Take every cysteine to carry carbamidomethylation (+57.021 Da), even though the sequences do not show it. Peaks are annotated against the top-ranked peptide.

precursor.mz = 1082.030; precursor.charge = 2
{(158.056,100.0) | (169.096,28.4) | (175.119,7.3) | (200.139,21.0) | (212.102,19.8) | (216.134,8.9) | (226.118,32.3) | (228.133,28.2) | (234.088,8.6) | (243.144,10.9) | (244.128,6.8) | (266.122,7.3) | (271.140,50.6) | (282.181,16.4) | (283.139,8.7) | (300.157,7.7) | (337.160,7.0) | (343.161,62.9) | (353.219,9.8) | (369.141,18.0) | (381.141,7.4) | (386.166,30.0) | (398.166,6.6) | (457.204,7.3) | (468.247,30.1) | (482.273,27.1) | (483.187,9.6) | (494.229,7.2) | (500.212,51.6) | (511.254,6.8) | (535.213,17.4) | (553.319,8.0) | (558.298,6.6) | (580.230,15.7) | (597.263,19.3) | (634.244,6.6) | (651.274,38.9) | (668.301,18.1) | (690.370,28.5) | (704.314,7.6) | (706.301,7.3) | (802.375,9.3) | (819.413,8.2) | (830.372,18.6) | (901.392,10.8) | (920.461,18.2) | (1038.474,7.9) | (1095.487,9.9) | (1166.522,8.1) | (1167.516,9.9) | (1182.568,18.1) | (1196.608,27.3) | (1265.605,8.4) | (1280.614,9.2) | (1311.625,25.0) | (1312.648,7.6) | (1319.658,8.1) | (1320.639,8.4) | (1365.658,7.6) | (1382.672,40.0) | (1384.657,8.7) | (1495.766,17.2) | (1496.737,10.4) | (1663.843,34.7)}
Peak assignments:
- 482.27: y_4
- 690.37: y_6 +HA
- 819.41: y_7 +E
- 920.46: y_8 +T
- 1196.61: y_10 +IY
- 1311.63: y_11 +D
- 1382.67: y_12 +A
- 1495.77: y_13 +L
- 1663.84: y_15 +PA
- 158.06: b_1 +[Carbamyl]-N
- 271.14: b_2 +I
- 386.17: b_3 +D
- 500.21: b_4 +N
- 597.26: b_5 +P
- 668.30: b_6 +A
- 1365.66: y_12-NH3
- 369.14: b_3-NH3
- 483.19: b_4-NH3
- 580.23: b_5-NH3
- 651.27: b_6-NH3
- 243.14: a_2
- 169.10: int. PA
- 200.14: int. QV-CO
- 212.10: int. NP
- 228.13: int. QV
- 282.18: int. PAL
- 283.14: int. NPA
- 300.16: int. LAD
- 337.16: int. AHQ
- 343.16: int. IDN
- 353.22: int. PALA
- 398.17: int. DNPA
- 468.25: int. PALAD
Call: [Carbamyl]-NIDNPALADIYTEHAHQVV (near certain, 99%)
Modified residues: carbamylation on the N-terminus; Theoretical neutral mass: 2162.0392 Da; Share of listed intensity explained: 73%; Cleavages seen: 13 of 18; Protein match: WD repeat-containing protein 1 (WDR1, O75083); Protein positions: 44-62; Order taken from the database: I10-Y11, H14-A15, H16-V19

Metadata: Sample species: Homo sapiens. Fragmentation type: HCD.